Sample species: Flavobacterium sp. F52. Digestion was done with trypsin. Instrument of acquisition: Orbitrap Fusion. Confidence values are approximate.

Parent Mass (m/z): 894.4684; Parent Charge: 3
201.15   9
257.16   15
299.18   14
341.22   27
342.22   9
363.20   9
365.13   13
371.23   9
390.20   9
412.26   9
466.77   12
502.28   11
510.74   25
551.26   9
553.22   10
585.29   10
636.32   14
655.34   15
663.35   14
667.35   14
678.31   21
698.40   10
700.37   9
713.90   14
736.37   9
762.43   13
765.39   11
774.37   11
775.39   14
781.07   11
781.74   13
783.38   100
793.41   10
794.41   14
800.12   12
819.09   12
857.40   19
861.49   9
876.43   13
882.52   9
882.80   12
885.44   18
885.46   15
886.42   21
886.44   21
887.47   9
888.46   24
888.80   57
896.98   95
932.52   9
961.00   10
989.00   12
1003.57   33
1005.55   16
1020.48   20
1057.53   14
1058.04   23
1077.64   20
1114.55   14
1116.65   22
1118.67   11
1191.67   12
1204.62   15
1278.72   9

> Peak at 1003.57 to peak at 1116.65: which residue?
Gap 113.08: leucine or isoleucine (L/I), residue mass 113.08.

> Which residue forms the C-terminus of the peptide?
Residue: lysine (K).

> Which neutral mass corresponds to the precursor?
2680.383 Da; that is (m/z − 1.00728) times 3.

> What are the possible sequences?
1. NLIINHGVAAIPISTFYSDHKDQK, 99%

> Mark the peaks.
783.38: y13^2+, 888.80: prec-NH3^3+, 1003.57: b10, 341.22: b3, 510.74: y8^2+, 888.46: prec-H2O^3+, 1058.04: y19^2+ iso1, 1116.65: b11, 678.31: y11^2+, 1020.48: y8, 857.40: y7, 655.34: y5, 1114.55: y20^2+, 1057.53: y19^2+, 762.43: b7, 466.77: b9^2+, 989.00: y18^2+, 781.07: y21^3+, 774.37: y13-H2O^2+, 502.28: b10^2+, 698.40: b14-H2O^2+, 861.49: b8, 932.52: b9, 390.20: y3